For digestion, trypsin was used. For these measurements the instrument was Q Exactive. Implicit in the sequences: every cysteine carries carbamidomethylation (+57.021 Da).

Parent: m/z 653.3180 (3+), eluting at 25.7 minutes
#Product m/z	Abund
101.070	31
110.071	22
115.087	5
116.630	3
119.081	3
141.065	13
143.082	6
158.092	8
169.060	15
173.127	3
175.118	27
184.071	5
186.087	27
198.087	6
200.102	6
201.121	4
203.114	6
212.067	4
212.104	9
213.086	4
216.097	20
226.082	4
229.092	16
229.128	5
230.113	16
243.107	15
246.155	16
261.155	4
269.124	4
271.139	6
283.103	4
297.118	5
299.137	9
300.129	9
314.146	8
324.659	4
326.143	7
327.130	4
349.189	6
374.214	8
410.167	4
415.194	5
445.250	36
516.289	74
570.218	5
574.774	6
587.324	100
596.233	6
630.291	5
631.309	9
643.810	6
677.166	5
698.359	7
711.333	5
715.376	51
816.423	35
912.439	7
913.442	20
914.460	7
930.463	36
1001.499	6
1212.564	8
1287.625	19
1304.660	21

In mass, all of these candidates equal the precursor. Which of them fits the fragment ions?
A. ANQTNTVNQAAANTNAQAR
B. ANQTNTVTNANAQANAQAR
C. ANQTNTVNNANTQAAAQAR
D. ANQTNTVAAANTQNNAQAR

C (ANQTNTVNNANTQAAAQAR).

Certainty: very strong
Identified fragments: [(175.118, "y1"), (246.155, "y2"), (374.214, "y3"), (445.250, "y4"), (516.289, "y5"), (587.324, "y6"), (715.376, "y7"), (816.423, "y8"), (930.463, "y9"), (1001.499, "y10"), (186.087, "b2"), (314.146, "b3"), (415.194, "b4"), (630.291, "b6"), (229.128, "y2-NH3"), (698.359, "y7-NH3"), (913.442, "y9-NH3"), (1212.564, "y12-NH3"), (169.060, "b2-NH3"), (297.118, "b3-NH3"), (711.333, "b7-H2O"), (158.092, "a2"), (115.087, "int AA-CO"), (143.082, "int AA"), (173.127, "int TV-CO"), (198.087, "int TN-H2O"), (200.102, "int QA"), (201.121, "int TV"), (212.104, "int QT-H2O"), (216.097, "int TN"), (229.092, "int NN"), (230.113, "int QT"), (243.107, "int NQ"), (271.139, "int QAA"), (300.129, "int NNA"), (101.070, "immonium Q")]